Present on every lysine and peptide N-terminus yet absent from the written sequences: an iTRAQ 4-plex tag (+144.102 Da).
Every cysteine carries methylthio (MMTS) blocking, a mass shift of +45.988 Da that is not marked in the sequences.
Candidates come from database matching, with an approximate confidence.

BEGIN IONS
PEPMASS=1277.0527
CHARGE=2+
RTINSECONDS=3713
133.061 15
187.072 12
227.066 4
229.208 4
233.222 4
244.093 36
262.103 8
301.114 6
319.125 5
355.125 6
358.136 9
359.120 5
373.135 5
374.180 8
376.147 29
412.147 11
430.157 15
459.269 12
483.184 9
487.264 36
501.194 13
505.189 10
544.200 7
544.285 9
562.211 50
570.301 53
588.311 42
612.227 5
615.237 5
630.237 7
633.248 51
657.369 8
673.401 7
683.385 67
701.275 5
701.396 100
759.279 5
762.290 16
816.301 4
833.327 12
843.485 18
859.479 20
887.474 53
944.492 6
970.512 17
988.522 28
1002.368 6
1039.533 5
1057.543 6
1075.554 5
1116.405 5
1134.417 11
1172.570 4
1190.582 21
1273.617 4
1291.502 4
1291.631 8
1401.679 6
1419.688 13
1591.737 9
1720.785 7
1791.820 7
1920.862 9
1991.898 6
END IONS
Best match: DNLTLWTSDTQGDEAEAGEGGEN
Match confidence: 99%
Other possibilities: n/a
Molecular formula: C101[13C]3H157N28[15N]O46 | Error: -0.0 ppm | Bonds covered: 20 of 22 | From protein: 14-3-3 protein zeta/delta (Ywhaz, P63101) | Species: Mus musculus | Measured neutral mass: 2552.091 Da
What each peak is: 133.061 (y1); 262.103 (y2); 319.125 (y3); 376.147 (y4); 505.189 (y5); 562.211 (y6); 633.248 (y7); 762.290 (y8); 833.327 (y9); 1134.417 (y12); 374.180 (b2); 487.264 (b3); 588.311 (b4); 701.396 (b5); 887.474 (b6); 988.522 (b7); 1075.554 (b8); 1190.582 (b9); 1291.631 (b10); 1419.688 (b11); 1591.737 (b13); 1720.785 (b14); 1791.820 (b15); 1920.862 (b16); 1991.898 (b17); 244.093 (y2-H2O); 301.114 (y3-H2O); 358.136 (y4-H2O); 359.120 (y4-NH3); 544.200 (y6-H2O); 615.237 (y7-H2O); 816.301 (y9-NH3); 1116.405 (y12-H2O); 570.301 (b4-H2O); 683.385 (b5-H2O); 970.512 (b7-H2O); 1057.543 (b8-H2O); 1172.570 (b9-H2O); 1273.617 (b10-H2O); 1401.679 (b11-H2O); 459.269 (a3); 673.401 (a5); 859.479 (a6); 187.072 (GE internal); 373.135 (GDEA internal); 430.157 (QGDE internal)

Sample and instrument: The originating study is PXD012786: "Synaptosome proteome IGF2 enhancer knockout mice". Sample from Mus musculus. An enhancer in the IGF2 locus found hypomethylated in neurons of people with major psychosis was deleted in mice to test its role in dopamine function. Striatal synaptosomes from wild-type and Igf2 enhancer knockout mice (two pools of three mice per genotype) were compared by iTRAQ 4-plex quantitative proteomics. Experimental condition: strain: 129S1 background; material: striatal synaptosomes; itraq channels: wild type and Igf2 enhancer knockout striatum pools. Digestion enzyme: trypsin. Note that the instrument was Q Exactive.